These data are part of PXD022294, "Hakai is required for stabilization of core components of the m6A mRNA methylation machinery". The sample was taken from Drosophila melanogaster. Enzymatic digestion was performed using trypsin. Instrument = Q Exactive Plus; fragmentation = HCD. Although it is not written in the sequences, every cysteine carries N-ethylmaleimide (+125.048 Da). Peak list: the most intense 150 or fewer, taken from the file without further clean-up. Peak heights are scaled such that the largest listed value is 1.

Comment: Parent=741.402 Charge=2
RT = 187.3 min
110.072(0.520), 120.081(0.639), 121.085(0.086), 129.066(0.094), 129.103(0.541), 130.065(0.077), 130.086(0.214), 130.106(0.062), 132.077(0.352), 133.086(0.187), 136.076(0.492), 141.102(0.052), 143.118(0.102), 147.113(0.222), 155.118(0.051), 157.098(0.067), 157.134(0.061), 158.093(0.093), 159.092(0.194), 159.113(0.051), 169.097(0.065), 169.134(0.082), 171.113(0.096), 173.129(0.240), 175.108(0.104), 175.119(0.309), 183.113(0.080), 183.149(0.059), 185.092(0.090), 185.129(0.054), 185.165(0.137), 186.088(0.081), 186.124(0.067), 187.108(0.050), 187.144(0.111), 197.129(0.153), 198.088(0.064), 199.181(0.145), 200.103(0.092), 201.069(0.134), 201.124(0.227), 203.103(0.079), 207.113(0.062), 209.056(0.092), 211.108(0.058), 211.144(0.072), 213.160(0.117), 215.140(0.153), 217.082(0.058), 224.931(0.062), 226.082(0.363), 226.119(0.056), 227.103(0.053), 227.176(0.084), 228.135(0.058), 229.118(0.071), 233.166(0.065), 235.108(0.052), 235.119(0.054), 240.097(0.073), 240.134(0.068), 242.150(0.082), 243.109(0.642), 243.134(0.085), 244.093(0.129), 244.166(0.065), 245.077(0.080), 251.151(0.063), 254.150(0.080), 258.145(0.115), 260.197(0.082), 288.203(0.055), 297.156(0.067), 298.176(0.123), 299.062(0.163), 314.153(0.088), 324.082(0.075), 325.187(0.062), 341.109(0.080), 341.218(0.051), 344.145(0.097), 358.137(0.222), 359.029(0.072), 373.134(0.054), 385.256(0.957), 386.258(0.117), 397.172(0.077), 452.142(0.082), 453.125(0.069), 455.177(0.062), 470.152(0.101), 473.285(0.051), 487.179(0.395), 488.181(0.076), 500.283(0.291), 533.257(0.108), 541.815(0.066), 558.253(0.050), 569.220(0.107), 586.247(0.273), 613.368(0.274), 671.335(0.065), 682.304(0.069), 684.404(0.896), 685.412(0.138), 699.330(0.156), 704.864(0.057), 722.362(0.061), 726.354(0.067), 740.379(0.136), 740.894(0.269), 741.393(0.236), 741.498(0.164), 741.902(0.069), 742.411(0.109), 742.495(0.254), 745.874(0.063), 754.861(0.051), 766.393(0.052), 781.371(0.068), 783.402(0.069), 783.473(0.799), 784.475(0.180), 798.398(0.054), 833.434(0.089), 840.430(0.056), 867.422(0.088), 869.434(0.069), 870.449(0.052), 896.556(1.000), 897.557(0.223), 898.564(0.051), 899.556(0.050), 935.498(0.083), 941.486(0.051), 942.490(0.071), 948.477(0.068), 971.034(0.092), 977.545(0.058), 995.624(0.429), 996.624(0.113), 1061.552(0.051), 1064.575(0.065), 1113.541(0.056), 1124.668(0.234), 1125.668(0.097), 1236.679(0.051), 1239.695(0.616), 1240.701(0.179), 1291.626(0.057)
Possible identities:
1) NQDEVLVALDPLR [99%]
Monoisotopic mass: 1480.7886 Da
Bond coverage: 11 of 12
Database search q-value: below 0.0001
Peak assignments: y8 896.556; y3 385.256; y6 684.404; y7 783.473; b2 243.109; y11 1239.695; y9 995.624; b4 487.179; b2-NH3 226.082; y1 175.119; y4 500.283; y5 613.368; b5 586.247; y10 1124.668; EV-CO internal 201.124; y8 M+1 897.557; b3 358.137; y7 M+1 784.475; y11 M+1 1240.701; b6 699.330; y6 M+1 685.412; VL-CO internal 185.165; QD internal 244.093; VL internal 213.160; y3 M+1 386.258; y9 M+1 996.624; b5-NH3 569.220; VA-CO internal 143.118; b4-NH3 470.152; DEV internal 344.145; y10 M+1 1125.668; VA internal 171.113; y1-NH3 158.093; DE internal 245.077; b3-NH3 341.109; b4 M+1 488.181; PL internal 211.144; EV internal 229.118; b8 869.434; b6-NH3 682.304; b7-NH3 781.371; a6 671.335; AL-CO internal 157.134; PL-CO internal 183.149; DE-CO internal 217.082; EV-H2O internal 211.108; y2 288.203; QDE internal 373.134; AL internal 185.129; b7 798.398; y8 M+2 898.564; a5 558.253